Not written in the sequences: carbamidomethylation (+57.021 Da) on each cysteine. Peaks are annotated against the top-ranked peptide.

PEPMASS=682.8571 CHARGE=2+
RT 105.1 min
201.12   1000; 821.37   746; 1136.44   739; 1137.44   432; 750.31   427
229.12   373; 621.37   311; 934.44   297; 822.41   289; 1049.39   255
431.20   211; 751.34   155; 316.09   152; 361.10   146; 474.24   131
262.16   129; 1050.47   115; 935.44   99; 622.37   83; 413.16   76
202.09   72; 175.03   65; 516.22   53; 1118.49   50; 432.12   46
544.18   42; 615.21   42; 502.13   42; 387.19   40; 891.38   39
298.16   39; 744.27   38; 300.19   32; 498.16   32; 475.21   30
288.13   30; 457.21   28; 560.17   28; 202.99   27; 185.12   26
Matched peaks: y1 175.03; y2 262.16; y3 361.10; y4 474.24; y5 621.37; y6 750.31; y7 821.37; y8 934.44; y9 1049.39; y10 1136.44; b2 229.12; b3 316.09; b4 431.20; b5 544.18; b6 615.21; b7 744.27; b8 891.38; y4-NH3 457.21; y10-H2O 1118.49; b3-H2O 298.16; b4-H2O 413.16; a2 201.12; a3 288.13; a5 516.22; b4 iso1 432.12; y4 iso1 475.21; y5 iso1 622.37; y6 iso1 751.34; y7 iso1 822.41; y8 iso1 935.44; y9 iso1 1050.47; y10 iso1 1137.44
Possible peptides:
1) DISDLAEFIVSR, secure, 99%
Modified residues: none
Share of listed intensity explained: 96%
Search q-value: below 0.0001
Source protein: ABC transporter, substrate-binding protein (HMPREF0389_00894, D6GQB9)
Protein positions: 236-247
Protein's organism: Filifactor alocis
Neutral mass: 1363.700 Da

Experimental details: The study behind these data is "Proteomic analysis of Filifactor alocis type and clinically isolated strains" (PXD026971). The sample is from Filifactor alocis. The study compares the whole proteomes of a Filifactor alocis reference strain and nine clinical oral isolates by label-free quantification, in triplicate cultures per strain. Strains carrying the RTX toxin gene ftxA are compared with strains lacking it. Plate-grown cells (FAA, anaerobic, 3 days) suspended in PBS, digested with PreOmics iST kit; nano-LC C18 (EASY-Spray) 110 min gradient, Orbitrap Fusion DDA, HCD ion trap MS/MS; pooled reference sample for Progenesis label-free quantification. Conditions of this sample: material: cells; medium: fastidious anaerobe agar; time: 3 days; extract: tryptic digest (PreOmics iST). The sample was digested using trypsin. Fragmentation was carried out by HCD, with Orbitrap Fusion as the instrument. Fragments were measured at unit resolution, so match them within 0.5 m/z.